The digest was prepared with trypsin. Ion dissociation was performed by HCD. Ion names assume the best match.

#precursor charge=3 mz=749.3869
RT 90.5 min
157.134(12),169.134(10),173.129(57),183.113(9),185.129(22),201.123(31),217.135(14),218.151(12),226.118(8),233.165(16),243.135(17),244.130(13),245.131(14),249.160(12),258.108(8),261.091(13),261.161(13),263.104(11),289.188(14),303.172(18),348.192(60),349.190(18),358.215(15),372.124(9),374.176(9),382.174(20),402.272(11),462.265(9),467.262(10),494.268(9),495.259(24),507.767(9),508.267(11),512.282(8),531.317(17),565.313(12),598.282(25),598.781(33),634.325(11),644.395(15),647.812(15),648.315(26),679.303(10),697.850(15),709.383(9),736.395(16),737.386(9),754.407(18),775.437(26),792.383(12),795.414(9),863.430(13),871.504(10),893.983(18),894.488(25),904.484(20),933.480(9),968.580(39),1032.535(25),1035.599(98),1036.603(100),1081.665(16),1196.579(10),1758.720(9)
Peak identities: 201.123 y2-NH3 | 218.151 y2 | 289.188 y3 | 374.176 int. LEM | 382.174 b5-NH3 | 402.272 y4 | 494.268 b6-H2O | 495.259 b6-NH3 | 507.767 y9-H2O^2 | 508.267 y9-NH3^2 | 512.282 b6 | 531.317 y5 | 644.395 y6 | 736.395 b8-H2O | 737.386 b8-NH3 | 754.407 b8 | 775.437 y7 | 904.484 y8 | 1032.535 y9 | 1196.579 b12-H2O
Proposed sequence: QVGGGLLEMESIQEMLELAAK
Estimated confidence: very high
Also possible: none
Chemical formula: C96H164N24O33S2
Monoisotopic mass: 2245.1334 Da
Residues the ladder does not order: Q1-L6, L7-E8, M9-I12, A20-K21